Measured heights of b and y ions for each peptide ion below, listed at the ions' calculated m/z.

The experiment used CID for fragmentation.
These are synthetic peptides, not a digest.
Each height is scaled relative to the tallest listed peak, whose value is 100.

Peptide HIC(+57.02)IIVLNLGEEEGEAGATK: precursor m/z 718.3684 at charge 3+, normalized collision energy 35
538.818[100] (b9++)
539.238[100] (y11++)
633.320[99] (y7)
953.472[99] (b18++)
1077.469[92] (y11)
917.954[83] (b17++)
889.443[83] (b16++)
736.417[78] (b6)
760.893[60] (b13++)
853.925[58] (b15++)
762.363[58] (y8)
696.371[57] (b12++)
447.256[55] (y5)
963.544[55] (b8)
709.344[50] (y14++)
376.219[46] (y4)
891.405[46] (y9)
567.329[42] (b10++)
1003.996[39] (b19++)
637.349[35] (b5)
631.850[32] (b11++)
849.502[32] (b7)
595.780[31] (y12++)
576.299[31] (y6)
319.178[29] (b5++)
319.198[29] (y3)
425.254[28] (b7++)
1020.448[28] (y10)
789.403[26] (b14++)
652.802[22] (y13++)
482.276[21] (b8++)
1076.629[21] (b9)
951.977[17] (y18++)
248.160[15] (y2)
510.728[12] (y10++)
524.265[12] (b4)
368.712[11] (b6++)
1262.693[10] (b11)
1133.650[8] (b10)
758.878[7] (y15++)
1190.554[6] (y12)
251.150[6] (b2)
1304.596[5] (y13)
815.420[4] (y16++)
446.206[3] (y9++)
871.962[3] (y17++)
411.181[3] (b3)
317.164[2] (y7++)
288.653[2] (y6++)
1008.520[1] (y19++)

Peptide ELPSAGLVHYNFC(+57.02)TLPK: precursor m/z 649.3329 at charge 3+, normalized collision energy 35
724.871[100] (y12++)
696.361[13] (y11++)
760.390[12] (y13++)
900.443[12] (b16++)
243.134[9] (b2)
244.166[5] (y2)
591.301[3] (b11++)
618.328[3] (y5)
765.396[3] (y6)
498.256[2] (b5)
767.430[2] (b8)
851.917[2] (b15++)
440.223[2] (y7++)
458.297[1] (y4)
521.755[1] (y8++)
427.219[1] (b4)
879.439[1] (y7)
383.202[1] (y6++)
795.375[1] (b14++)
668.361[1] (b7)
1042.503[1] (y8)
744.851[1] (b13++)
357.250[1] (y3)
534.280[1] (b10++)
229.652[1] (y4++)

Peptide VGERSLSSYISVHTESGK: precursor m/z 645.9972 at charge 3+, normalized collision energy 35
844.416[100] (y8)
979.484[59] (b9)
639.838[51] (b12++)
658.315[49] (y6)
895.439[46] (b17++)
823.413[42] (b15++)
521.257[34] (y5)
757.384[30] (y7)
816.421[29] (b8)
758.891[28] (b14++)
708.367[23] (b13++)
560.785[20] (y10++)
479.254[19] (y9++)
957.500[19] (y9)
291.166[18] (y3)
422.712[18] (y8++)
329.661[15] (y6++)
1092.568[15] (b10)
1278.669[15] (b12)
604.301[14] (y11++)
729.389[14] (b7)
490.246[13] (b9++)
529.273[13] (b5)
747.875[13] (y14++)
866.929[12] (b16++)
590.304[11] (b11++)
890.447[11] (y16++)
442.241[11] (b4)
825.926[10] (y15++)
420.209[10] (y4)
704.359[9] (y13++)
1179.600[6] (b11)
261.132[5] (y5++)
365.198[4] (b7++)
379.196[4] (y7++)
1120.563[3] (y10)
204.134[2] (y2)
286.140[2] (b3)
1207.595[2] (y11)
1294.627[1] (y12)
265.140[1] (b5++)

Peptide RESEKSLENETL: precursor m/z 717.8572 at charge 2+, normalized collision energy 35
652.310[100] (b11++)
630.321[97] (b5)
959.479[66] (b8)
502.226[55] (b4)
830.437[40] (b7)
601.786[26] (b10++)
605.278[25] (y5)
1073.522[19] (b9)
480.243[18] (b8++)
575.285[18] (y10++)
537.265[16] (b9++)
373.183[16] (b3)
933.489[15] (y8)
476.235[12] (y4)
286.151[10] (b2)
1202.565[8] (b10)
233.150[7] (y2)
805.394[6] (y7)
1278.606[6] (y11)
1149.563[4] (y10)
467.248[3] (y8++)
1062.531[3] (y9)
362.192[3] (y3)
717.353[2] (b6)
359.180[1] (b6++)
1303.612[1] (b11)

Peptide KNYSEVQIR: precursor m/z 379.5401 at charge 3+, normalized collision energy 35
416.262[100] (y3)
361.179[66] (b6++)
622.283[60] (b5)
288.203[28] (y2)
258.169[22] (y4++)
515.330[21] (y4)
425.209[21] (b7++)
311.645[13] (b5++)
208.634[9] (y3++)
721.352[8] (b6)
481.751[5] (b8++)
406.208[5] (b3)
493.241[5] (b4)
175.119[5] (y1)
322.690[3] (y5++)
644.373[2] (y5)
366.206[2] (y6++)
247.124[2] (b4++)
447.738[1] (y7++)
504.759[1] (y8++)
243.145[1] (b2)
849.410[1] (b7)
136.074[1] (immonium Y)
144.605[1] (y2++)
203.608[1] (b3++)
731.405[1] (y6)
122.076[1] (b2++)

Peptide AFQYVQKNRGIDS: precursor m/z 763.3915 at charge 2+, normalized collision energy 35
710.870[100] (b12++)
917.480[14] (y8)
661.326[12] (y6)
1016.548[11] (y9)
789.421[9] (y7)
1179.612[8] (y10)
510.235[8] (b4)
568.304[7] (b9++)
609.303[6] (b5)
654.339[6] (y11++)
347.171[6] (b3)
653.357[5] (b11++)
590.309[4] (y10++)
547.283[4] (y5)
737.362[3] (b6)
727.873[3] (y12++)
596.815[2] (b10++)
979.500[2] (b8)
391.182[2] (y4)
1307.670[1] (y11)
1135.601[1] (b9)
865.457[1] (b7)
219.113[1] (b2)
334.161[1] (y3)
459.244[1] (y8++)
1192.622[1] (b10)
395.214[1] (y7++)
490.253[1] (b8++)
1305.706[1] (b11)
433.232[1] (b7++)
221.077[1] (y2)
331.167[1] (y6++)
1420.733[1] (b12)

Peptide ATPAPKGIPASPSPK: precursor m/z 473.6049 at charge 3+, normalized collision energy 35
623.861[100] (y13++)
342.190[40] (y7++)
736.435[13] (b8)
173.092[12] (b2)
683.372[7] (y7)
452.766[6] (b10++)
368.721[4] (b8++)
539.816[4] (y11++)
586.320[2] (y6)
575.335[2] (y12++)
428.250[2] (y4)
515.282[2] (y5)
341.182[1] (b4)
398.732[1] (y8++)
438.235[1] (b5)
258.145[1] (y5++)
496.282[1] (b11++)
833.488[1] (b9)
331.198[1] (y3)
244.166[1] (y2)
588.325[1] (b13++)
427.243[1] (y9++)
147.113[1] (y1)
566.330[1] (b6)
491.290[1] (y10++)
270.145[1] (b3)
1078.625[1] (y11)
981.573[1] (y10)
312.179[1] (b7++)
853.478[1] (y9)
904.525[1] (b10)
674.385[1] (y14++)

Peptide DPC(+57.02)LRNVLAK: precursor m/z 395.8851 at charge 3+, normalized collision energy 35
487.284[100] (y8++)
535.811[62] (y9++)
407.269[34] (y7++)
378.677[21] (b6++)
350.727[20] (y6++)
331.234[17] (y3)
321.655[16] (b5++)
544.345[15] (y5)
428.211[12] (b7++)
213.087[11] (b2)
484.753[9] (b8++)
373.118[7] (b3)
486.202[6] (b4)
147.113[6] (y1)
520.271[5] (b9++)
218.150[3] (y2)
215.655[2] (y4++)
430.302[2] (y4)
272.676[2] (y5++)
855.414[1] (b7)
642.303[1] (b5)
166.121[1] (y3++)
756.346[1] (b6)
968.498[1] (b8)

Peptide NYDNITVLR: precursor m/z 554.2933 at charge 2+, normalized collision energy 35
830.473[100] (y7)
488.319[60] (y4)
620.267[31] (b5)
278.114[28] (b2)
288.203[24] (y2)
715.446[19] (y6)
497.272[14] (y8++)
601.403[13] (y5)
387.271[11] (y3)
507.183[8] (b4)
820.384[8] (b7)
393.140[5] (b3)
933.468[5] (b8)
721.315[5] (b6)
175.119[3] (y1)
358.227[1] (y6++)
993.536[1] (y8)
301.205[1] (y5++)

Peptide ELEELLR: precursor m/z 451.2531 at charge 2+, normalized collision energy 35
288.203[100] (y2)
401.287[71] (y3)
175.119[58] (y1)
530.330[49] (y4)
659.372[27] (y5)
330.190[19] (y5++)
372.177[7] (b3)
243.134[6] (b2)
727.387[3] (b6)
614.303[2] (b5)
772.456[1] (y6)
386.732[1] (y6++)
501.219[1] (b4)

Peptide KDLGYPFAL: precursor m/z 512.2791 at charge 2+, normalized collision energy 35
447.260[100] (y4)
577.298[76] (b5)
892.456[18] (b8)
821.419[15] (b7)
203.139[6] (y2)
667.345[3] (y6)
357.213[3] (b3)
674.351[2] (b6)
610.324[2] (y5)
414.235[1] (b4)
350.207[1] (y3)
780.429[1] (y7)
411.213[1] (b7++)
244.129[1] (b2)
895.456[1] (y8)

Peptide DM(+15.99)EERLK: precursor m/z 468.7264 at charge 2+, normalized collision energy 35
411.213[100] (y6++)
674.383[37] (y5)
416.298[26] (y3)
545.341[19] (y4)
790.340[19] (b6)
263.070[10] (b2)
677.256[9] (b5)
392.112[7] (b3)
147.113[6] (y1)
260.197[5] (y2)
521.155[4] (b4)
337.695[4] (y5++)
339.132[2] (b5++)
395.674[2] (b6++)
273.174[1] (y4++)
821.419[1] (y6)

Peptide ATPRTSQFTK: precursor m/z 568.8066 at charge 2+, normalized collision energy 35
482.764[100] (y8++)
889.453[38] (b8)
990.500[33] (b9)
742.384[23] (b7)
964.521[20] (y8)
248.160[19] (y2)
395.229[14] (y3)
495.754[14] (b9++)
533.288[13] (y9++)
711.367[10] (y6)
426.246[7] (b4)
445.230[7] (b8++)
527.294[6] (b5)
610.320[4] (y5)
614.326[4] (b6)
523.287[4] (y4)
173.092[2] (b2)
434.238[1] (y7++)
867.468[1] (y7)
356.187[1] (y6++)
264.150[1] (b5++)
270.145[1] (b3)